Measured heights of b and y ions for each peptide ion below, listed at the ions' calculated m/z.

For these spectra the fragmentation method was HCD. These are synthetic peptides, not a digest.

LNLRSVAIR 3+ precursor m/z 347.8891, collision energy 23
- 144.605,1 y2++
- 175.119,21 y1+
- 180.124,6 y3++
- 228.134,32 b2+
- 249.163,5 b4++
- 288.203,25 y2+
- 292.679,2 b5++
- 342.214,38 b6++
- 351.224,37 y6++
- 359.240,111 y3+
- 407.767,367 y7++
- 458.309,8 y4+
- 464.788,999 y8++
- 497.319,3 b4+
- 545.341,17 y5+
- 584.352,7 b5+
- 683.420,4 b6+
- 754.457,10 b7+

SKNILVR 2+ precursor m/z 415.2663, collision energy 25
- 175.119,54 y1+
- 216.134,262 b2+
- 274.187,40 y2+
- 330.177,70 b3+
- 371.750,106 y6++
- 387.271,149 y3+
- 443.261,31 b4+
- 500.355,208 y4+
- 556.345,11 b5+
- 614.398,999 y5+
- 655.414,15 b6+

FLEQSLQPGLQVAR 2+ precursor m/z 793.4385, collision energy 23
- 175.119,24 y1+
- 246.156,34 y2+
- 261.160,65 b2+
- 345.224,34 y3+
- 370.724,2 y7++
- 390.202,53 b3+
- 434.754,2 y8++
- 473.283,53 y4+
- 518.261,65 b4+
- 586.367,8 y5+
- 598.841,35 y11++
- 605.293,62 b5+
- 643.389,23 y6+
- 663.362,65 y12++
- 718.377,111 b6+
- 719.904,9 y13++
- 740.441,999 y7+
- 846.436,240 b7+
- 868.500,297 y8+
- 943.488,7 b8+
- 981.584,111 y9+
- 1000.510,2 b9+
- 1068.616,140 y10+
- 1113.594,21 b10+
- 1196.675,66 y11+
- 1241.652,10 b11+
- 1325.717,45 y12+
- 1340.721,15 b12+
- 1411.758,12 b13+